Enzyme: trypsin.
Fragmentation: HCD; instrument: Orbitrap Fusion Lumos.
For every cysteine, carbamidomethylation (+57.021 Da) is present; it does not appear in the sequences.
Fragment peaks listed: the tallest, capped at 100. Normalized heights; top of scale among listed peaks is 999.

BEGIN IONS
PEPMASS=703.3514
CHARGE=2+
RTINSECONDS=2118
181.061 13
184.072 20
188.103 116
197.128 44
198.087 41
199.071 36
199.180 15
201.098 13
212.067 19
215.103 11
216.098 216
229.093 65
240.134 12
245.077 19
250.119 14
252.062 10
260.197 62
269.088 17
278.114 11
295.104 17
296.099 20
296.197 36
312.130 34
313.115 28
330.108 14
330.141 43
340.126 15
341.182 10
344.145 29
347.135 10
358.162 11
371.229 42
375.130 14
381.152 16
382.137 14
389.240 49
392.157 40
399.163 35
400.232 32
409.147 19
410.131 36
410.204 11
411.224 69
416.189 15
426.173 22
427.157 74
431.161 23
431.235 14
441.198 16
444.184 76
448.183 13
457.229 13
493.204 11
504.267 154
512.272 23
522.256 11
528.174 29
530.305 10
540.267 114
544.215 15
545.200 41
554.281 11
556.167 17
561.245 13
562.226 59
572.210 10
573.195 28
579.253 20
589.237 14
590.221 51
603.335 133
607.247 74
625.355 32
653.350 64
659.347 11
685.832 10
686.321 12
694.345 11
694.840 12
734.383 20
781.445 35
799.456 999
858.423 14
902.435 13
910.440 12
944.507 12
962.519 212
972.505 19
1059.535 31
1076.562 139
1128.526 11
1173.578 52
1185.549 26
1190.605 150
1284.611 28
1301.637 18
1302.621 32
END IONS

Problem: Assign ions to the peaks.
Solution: 260.197 = y2 +LK; 389.240 = y3 +E; 504.267 = y4 +D; 603.335 = y5 +V; 799.456 = y7 +PV; 400.232 = y7²⁺; 962.519 = y8 +Y; 1076.562 = y9 +N; 1190.605 = y10 +N; 216.098 = b2 +NT; 330.141 = b3 +N; 444.184 = b4 +N; 607.247 = b5 +Y; 902.435 = b8 +PVV; 371.229 = y3-H2O; 781.445 = y7-H2O; 944.507 = y8-H2O; 1059.535 = y9-NH3; 1173.578 = y10-NH3; 198.087 = b2-H2O; 199.071 = b2-NH3; 312.130 = b3-H2O; 313.115 = b3-NH3; 426.173 = b4-H2O; 427.157 = b4-NH3; 589.237 = b5-H2O; 590.221 = b5-NH3; 188.103 = a2; 416.189 = a4; 579.253 = a5; 694.345 = precursor-H2O²⁺; 694.840 = precursor-NH3²⁺; 197.128 = internal PV; 201.098 = internal NN-CO; 215.103 = internal VD; 229.093 = internal NN; 245.077 = internal DE; 250.119 = internal NY-CO; 278.114 = internal NY; 296.197 = internal PVV; 344.145 = internal VDE; 358.162 = internal DEL; 392.157 = internal NNY; 411.224 = internal PVVD; 457.229 = internal VDEL; 493.204 = internal TNNY; 540.267 = internal PVVDE; 653.350 = internal PVVDEL

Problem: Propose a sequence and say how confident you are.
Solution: NTNNYPVVDELK (99%)
Probably mixed in: LLEEHADQFDPTKVGPEGGEEVQGAR [z=4] - 431.235 = y4; 530.305 = y5; 659.347 = y6; 1128.526 = y11; 1185.549 = y12; 1284.611 = y13